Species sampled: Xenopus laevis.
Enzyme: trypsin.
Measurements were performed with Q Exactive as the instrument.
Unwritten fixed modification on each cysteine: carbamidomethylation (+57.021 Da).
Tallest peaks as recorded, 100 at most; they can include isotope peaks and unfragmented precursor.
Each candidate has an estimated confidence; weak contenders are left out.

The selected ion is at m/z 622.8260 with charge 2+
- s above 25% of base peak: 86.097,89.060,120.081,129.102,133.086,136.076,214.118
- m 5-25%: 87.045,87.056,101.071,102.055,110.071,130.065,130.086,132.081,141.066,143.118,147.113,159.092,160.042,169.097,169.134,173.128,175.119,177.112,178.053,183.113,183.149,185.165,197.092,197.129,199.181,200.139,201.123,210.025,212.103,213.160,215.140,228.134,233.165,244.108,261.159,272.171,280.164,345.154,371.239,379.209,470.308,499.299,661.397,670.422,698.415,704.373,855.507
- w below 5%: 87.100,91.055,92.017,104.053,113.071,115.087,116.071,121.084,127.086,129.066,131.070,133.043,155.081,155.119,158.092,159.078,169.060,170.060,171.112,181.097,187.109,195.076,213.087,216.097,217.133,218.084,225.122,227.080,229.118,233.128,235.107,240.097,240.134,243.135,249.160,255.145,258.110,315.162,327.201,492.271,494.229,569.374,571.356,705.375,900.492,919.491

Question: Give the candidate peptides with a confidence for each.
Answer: WGTPVPLDGFR
Confidence in the match: confident
Runners-up: n/a

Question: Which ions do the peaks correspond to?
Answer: Imm-L/I = 86.097, Imm-L/I isotope = 87.100, Imm-F = 120.081, Imm-F isotope = 121.084, y1-NH3 = 158.092, Imm-W = 159.092, y1 = 175.119, b2 = 244.108, b3 = 345.154, y3 = 379.209, y9-H2O^2 = 492.271, y6 = 704.373, y6 isotope = 705.375, y8 = 900.492
Further peaks fit a co-eluting peptide: TVNELQNLTSAEVVVPR/3 at m/z 623.68, with b2 = 201.123, y2 = 272.171, y3 = 371.239, y4 = 470.308, y5 = 569.374, y6 = 698.415